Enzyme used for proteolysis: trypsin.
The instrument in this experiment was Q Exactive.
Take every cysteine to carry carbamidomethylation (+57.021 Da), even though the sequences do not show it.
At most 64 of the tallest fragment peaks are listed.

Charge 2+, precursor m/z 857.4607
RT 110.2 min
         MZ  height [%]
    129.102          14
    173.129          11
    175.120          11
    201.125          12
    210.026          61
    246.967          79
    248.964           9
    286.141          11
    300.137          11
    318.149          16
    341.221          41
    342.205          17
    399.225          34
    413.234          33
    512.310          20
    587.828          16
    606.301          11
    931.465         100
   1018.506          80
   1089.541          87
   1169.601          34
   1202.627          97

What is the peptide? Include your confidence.
1) LLDAVLASPEVGAAMTR - high

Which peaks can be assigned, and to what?
175.120 → y1
286.141 → internal DAV
342.205 → b3
399.225 → internal LDAV
512.310 → b5
606.301 → y6
931.465 → y9
1018.506 → y10
1089.541 → y11
1202.627 → y12